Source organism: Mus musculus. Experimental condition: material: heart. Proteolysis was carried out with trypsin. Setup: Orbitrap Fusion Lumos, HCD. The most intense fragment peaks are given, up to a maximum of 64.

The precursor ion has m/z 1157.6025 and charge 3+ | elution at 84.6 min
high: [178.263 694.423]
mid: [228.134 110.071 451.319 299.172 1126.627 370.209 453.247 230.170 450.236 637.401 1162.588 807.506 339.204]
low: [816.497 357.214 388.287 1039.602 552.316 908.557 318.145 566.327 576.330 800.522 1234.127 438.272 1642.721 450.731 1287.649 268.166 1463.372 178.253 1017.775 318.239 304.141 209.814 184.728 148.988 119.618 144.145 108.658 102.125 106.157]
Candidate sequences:
1. VQAALTVPSHPYGITLLNC[+57.0215]DGHSMTLGWK[+304.2071] (prob. 0.90)
Modifications: carbamidomethylation on C19 and a TMTpro tag on K29; Chemical formula: C149[13C]7H245N39[15N]2O44S2; Mass error: +1.3 ppm; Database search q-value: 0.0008; Residues whose order the peaks leave open: V1-Q2, L5-H10, P11-H22
Peak annotations:
694.42 → y3
228.13 → b2
110.07 → H immonium
451.32 → y1
299.17 → b3
1126.63 → y7
370.21 → b4
637.40 → y2
807.51 → y4
339.20 → y3-17^2+
357.21 → int(AALT)
1039.60 → y6
908.56 → y5
318.15 → int(PYG)
566.33 → b6-18
1234.13 → y19^2+